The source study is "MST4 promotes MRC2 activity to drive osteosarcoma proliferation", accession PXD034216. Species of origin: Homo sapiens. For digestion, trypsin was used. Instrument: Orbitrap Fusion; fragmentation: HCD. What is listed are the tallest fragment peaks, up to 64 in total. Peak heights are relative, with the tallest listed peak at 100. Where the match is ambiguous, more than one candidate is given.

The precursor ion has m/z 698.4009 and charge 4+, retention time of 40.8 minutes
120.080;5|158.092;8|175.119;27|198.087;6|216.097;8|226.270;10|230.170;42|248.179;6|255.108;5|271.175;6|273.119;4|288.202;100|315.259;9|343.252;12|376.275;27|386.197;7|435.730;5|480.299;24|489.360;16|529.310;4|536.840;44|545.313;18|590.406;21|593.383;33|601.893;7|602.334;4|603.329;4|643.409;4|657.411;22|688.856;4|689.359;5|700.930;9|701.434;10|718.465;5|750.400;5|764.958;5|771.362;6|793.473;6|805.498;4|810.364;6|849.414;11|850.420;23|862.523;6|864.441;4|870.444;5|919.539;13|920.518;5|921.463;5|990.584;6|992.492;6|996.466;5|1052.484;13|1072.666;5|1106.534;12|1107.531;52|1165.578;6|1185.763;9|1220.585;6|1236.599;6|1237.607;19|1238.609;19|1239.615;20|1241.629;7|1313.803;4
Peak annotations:
230.170 → cleaved tag
255.108 → int. SQG-H2O
273.119 → int. SQG
376.275 → y1
480.299 → b5^2+
489.360 → y2
536.840 → b6^2+
590.406 → y3
593.383 → b7^2+
657.411 → b8^2+
700.930 → b9^2+
701.434 → y4-NH3
718.465 → y4
764.958 → b10^2+
793.473 → b11^2+
805.498 → y5
862.523 → y6
919.539 → y7
990.584 → y8
1072.666 → b6
1185.763 → b7
Rank 1: [TMT6plex]-K[TMT6plex]TAAELLQSQGSQAGGSQTLK[TMT6plex] (99%)
Mods: a TMT 6/10/11-plex tag on the N-terminus, a TMT 6/10/11-plex tag on K1 and a TMT 6/10/11-plex tag on K21 | Chemical formula: C111[13C]12H211N30[15N]3O39 | Precursor mass error: -4.0 ppm | Matched intensity: 39% | Backbone bonds with an ion: 15 of 20 | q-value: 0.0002 | Protein's organism: Homo sapiens | Order not shown by the fragments: K1-E5, S12-Q13